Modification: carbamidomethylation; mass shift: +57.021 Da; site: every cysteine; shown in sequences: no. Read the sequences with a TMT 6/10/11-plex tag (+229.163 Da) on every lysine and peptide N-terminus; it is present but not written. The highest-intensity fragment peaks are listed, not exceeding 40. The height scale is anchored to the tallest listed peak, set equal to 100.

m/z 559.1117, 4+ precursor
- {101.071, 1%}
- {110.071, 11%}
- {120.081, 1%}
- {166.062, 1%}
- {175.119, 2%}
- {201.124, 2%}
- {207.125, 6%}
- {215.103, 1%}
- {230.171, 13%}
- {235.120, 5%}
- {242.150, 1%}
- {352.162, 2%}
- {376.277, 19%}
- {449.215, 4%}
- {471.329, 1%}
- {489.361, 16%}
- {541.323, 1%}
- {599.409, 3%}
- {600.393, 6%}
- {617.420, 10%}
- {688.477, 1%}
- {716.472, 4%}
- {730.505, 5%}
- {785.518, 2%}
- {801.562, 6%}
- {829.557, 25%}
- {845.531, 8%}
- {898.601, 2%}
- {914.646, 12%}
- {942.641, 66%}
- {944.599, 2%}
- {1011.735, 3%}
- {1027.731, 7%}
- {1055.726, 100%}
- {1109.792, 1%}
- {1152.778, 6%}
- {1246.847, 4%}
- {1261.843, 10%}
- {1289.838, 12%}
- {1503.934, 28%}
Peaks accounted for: 1055.726 b5+; 942.641 b4+; 1503.934 b9+; 829.557 b3+; 376.277 y1+; 489.361 y2+; 230.171 tag ion; 914.646 a4+; 1289.838 b7+; 110.071 imm(H); 1261.843 a7+; 617.420 y3+; 845.531 y5+; 1027.731 a5+; 801.562 a3+; 1152.778 b6+; 207.125 PH-CO internal; 600.393 y3-NH3+; 730.505 y4+; 235.120 PH internal; 716.472 b2+; 449.215 PHVD internal; 599.409 y3-H2O+; 944.599 y6+; 352.162 HVD internal; 215.103 VD internal; 101.071 imm(Q); 242.150 IQ internal; 688.477 a2+
Peptide matches:
#1 EKLILPHVDIQLK | 0.99
Theoretical neutral mass: 2232.4178 Da; Bond coverage: 11 of 12; From protein: Isocitrate dehydrogenase [NADP], mitochondrial (IDH2, P48735); Organism: Homo sapiens

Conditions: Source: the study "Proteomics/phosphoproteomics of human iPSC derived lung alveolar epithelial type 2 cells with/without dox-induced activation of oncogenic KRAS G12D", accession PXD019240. The origin of the sample is Homo sapiens. Sample conditions: strain: iPSC line with NKX2-1 GFP and SFTPC tdTomato reporters; material: iPSC-derived alveolar epithelial type 2 cells; genotype: doxycycline-inducible KRAS G12D in AAVS1; extract: whole proteome; tmt mix: doxycycline vs vehicle. Proteolytic enzyme: trypsin. Instrument | Q Exactive HF-X. Fragment peaks have been charge-reduced to 1+ wherever their charge could be determined.